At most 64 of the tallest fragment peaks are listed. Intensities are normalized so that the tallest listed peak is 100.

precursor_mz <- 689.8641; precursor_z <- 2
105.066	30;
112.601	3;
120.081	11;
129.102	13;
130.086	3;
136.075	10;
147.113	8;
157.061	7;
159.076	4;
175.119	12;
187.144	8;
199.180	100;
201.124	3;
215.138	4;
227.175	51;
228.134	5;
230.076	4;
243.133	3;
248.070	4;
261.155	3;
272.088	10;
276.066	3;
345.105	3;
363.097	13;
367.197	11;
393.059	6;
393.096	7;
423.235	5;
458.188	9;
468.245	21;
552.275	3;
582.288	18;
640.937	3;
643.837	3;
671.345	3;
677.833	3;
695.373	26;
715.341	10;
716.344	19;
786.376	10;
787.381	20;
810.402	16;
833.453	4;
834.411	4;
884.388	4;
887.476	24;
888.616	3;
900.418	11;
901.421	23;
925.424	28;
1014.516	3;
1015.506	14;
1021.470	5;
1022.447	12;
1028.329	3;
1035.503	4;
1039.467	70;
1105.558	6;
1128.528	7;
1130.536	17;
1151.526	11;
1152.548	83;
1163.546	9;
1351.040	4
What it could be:
* IIINDDLNTGYK: very strong, 99%
Modifications: none; Chemical formula: C61H99N15O21; Calculated monoisotopic mass: 1377.7140 Da; Precursor error: -0.3 ppm; Bonds covered: 9 of 11; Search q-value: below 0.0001; From protein: guanylate kinase (A0A5K4F2K4); Position in protein: 173-184; Organism: Schistosoma mansoni; Observed mass: 1377.714 Da
Annotated peaks: 129.102 y1-H2O+, 130.086 y1-NH3+, 136.075 Imm-Y, 147.113 y1+, 159.076 TG internal, 199.180 a2+, 227.175 b2+, 228.134 IN internal, 230.076 ND internal, 345.105 NDD internal, 367.197 y3+, 458.188 INDD internal, 468.245 y4+, 582.288 y5+, 695.373 y6+, 810.402 y7+, 925.424 y8+, 1022.447 y9-NH3+, 1039.467 y9+, 1152.548 y10+
Another precursor seems to contribute: SC(+57.02)DLNAYETFR [z=2] - 175.119 y1+, 248.070 b2+, 363.097 b3+, 423.235 y3+, 552.275 y4+, 715.341 y5+, 786.376 y6+, 900.418 y7+, 1128.528 y9+

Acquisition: The biological material was derived from Schistosoma mansoni. Sample conditions: material: esophageal fragment of adult worm; time: adult, 45 days after mouse infection. Protease for the digest: trypsin. Source instrument: Q Exactive HF.